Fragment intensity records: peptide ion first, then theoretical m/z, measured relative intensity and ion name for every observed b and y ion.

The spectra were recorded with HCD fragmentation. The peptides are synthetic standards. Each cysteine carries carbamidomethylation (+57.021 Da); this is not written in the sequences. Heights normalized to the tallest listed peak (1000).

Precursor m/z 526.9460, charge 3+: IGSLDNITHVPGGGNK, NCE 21
Ion at 147.113, int. 4 = y_1+ | Ion at 171.113, int. 140 = b_2+ | Ion at 258.145, int. 39 = b_3+ | Ion at 261.156, int. 4 = y_2+ | Ion at 265.140, int. 38 = y_6++ | Ion at 314.674, int. 5 = y_7++ | Ion at 371.229, int. 11 = b_4+ | Ion at 383.204, int. 17 = y_8++ |
Ion at 432.220, int. 10 = y_5+ | Ion at 433.728, int. 25 = y_9++ | Ion at 476.248, int. 50 = b_9++ | Ion at 486.256, int. 13 = b_5+ | Ion at 490.270, int. 16 = y_10++ | Ion at 525.783, int. 114 = b_10++ | Ion at 529.273, int. 208 = y_6+ | Ion at 547.291, int. 59 = y_11++ |
Ion at 600.299, int. 5 = b_6+ | Ion at 604.805, int. 190 = y_12++ | Ion at 628.341, int. 18 = y_7+ | Ion at 661.347, int. 106 = y_13++ | Ion at 704.863, int. 529 = y_14++ | Ion at 713.383, int. 4 = b_7+ | Ion at 716.863, int. 3 = b_15++ | Ion at 733.373, int. 1000 = y_15++ |
Ion at 765.400, int. 8 = y_8+ | Ion at 814.430, int. 3 = b_8+ | Ion at 866.448, int. 10 = y_9+ | Ion at 951.489, int. 10 = b_9+ | Ion at 1050.558, int. 13 = b_10+

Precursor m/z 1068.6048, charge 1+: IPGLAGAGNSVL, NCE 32
Ion at 211.144, int. 154 = b_2+ | Ion at 268.166, int. 904 = b_3+ | Ion at 381.250, int. 299 = b_4+ | Ion at 452.287, int. 373 = b_5+ | Ion at 509.308, int. 200 = b_6+ | Ion at 580.345, int. 411 = b_7+ | Ion at 617.325, int. 186 = y_7+ | Ion at 637.367, int. 236 = b_8+ |
Ion at 688.362, int. 133 = y_8+ | Ion at 751.410, int. 322 = b_9+ | Ion at 838.442, int. 297 = b_10+ | Ion at 937.510, int. 434 = b_11+ | Ion at 955.521, int. 1000 = y_11+

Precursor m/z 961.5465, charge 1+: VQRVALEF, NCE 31
Ion at 228.134, int. 408 = b_2+ | Ion at 384.235, int. 550 = b_3+ | Ion at 483.304, int. 155 = b_4+ | Ion at 554.341, int. 197 = b_5+ | Ion at 667.425, int. 230 = b_6+ | Ion at 796.468, int. 1000 = b_7+